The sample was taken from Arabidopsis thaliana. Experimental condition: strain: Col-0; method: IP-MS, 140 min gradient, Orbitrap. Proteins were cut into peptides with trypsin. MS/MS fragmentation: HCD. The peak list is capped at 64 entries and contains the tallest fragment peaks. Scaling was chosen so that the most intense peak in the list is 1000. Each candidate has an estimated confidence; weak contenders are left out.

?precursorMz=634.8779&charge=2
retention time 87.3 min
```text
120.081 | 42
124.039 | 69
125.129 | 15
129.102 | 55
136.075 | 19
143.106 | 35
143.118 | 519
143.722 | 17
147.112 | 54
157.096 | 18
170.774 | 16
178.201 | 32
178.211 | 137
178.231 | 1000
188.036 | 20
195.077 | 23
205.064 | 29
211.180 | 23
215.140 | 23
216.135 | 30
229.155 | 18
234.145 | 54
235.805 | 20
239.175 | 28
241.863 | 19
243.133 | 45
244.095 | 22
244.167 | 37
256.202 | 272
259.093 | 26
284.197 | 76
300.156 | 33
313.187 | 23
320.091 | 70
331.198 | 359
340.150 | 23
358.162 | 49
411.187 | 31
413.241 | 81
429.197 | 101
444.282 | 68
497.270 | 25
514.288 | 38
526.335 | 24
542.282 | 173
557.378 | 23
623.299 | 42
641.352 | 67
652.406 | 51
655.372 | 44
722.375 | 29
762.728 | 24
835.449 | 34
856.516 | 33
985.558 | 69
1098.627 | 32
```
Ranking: {"(cam)-ILEEVAIIPSK": "likely, 75%"}
Fragment annotation: 147.112 [y1+], 234.145 [y2+], 331.198 [y3+], 444.282 [y4+], 856.516 [y8+], 985.558 [y9+], 284.197 [b2+], 413.241 [b3+], 542.282 [b4+], 641.352 [b5+], 129.102 [y1-H2O+], 216.135 [y2-H2O+], 313.187 [y3-H2O+], 143.118 [a1+], 256.202 [a2+], 514.288 [a4+], 215.140 [int. LE-CO], 243.133 [int. LE], 259.093 [int. EE], 300.156 [int. EVA], 340.150 [int. EEV-H2O], 358.162 [int. EEV], 429.197 [int. EEVA]